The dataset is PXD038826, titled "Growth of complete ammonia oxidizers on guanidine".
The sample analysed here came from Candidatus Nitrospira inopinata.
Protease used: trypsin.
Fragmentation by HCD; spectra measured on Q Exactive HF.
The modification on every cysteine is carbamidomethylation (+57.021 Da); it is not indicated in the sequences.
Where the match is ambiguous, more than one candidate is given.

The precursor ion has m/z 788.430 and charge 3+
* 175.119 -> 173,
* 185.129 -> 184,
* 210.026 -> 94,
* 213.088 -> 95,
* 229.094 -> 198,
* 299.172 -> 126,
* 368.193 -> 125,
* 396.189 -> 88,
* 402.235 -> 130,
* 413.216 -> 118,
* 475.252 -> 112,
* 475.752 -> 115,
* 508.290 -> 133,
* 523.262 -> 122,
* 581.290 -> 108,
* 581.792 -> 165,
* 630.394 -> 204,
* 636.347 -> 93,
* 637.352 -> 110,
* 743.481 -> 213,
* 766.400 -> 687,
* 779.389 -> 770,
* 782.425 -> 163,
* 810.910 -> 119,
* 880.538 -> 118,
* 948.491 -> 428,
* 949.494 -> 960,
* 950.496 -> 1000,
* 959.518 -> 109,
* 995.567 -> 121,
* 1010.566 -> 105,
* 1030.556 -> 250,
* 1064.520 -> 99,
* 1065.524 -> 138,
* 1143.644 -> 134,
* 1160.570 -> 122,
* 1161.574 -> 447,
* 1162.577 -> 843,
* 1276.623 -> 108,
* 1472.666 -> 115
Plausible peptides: {"IAELERQVAQTEN[+0.9840]HLSVLVGR": 0.90}
Modifications: deamidation on N13; Molecular formula: C101H171N31O34; Share of listed intensity explained: 15%; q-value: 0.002; Protein match: Outer membrane protein OprM (oprM, A0A0S4KS28)
Peak annotations:
175.119 → y1
185.129 → b2
630.394 → y6
743.481 → y7
782.425 → parent-H2O^3+
810.910 → b14^2+
880.538 → y8
995.567 → y9
1010.566 → b9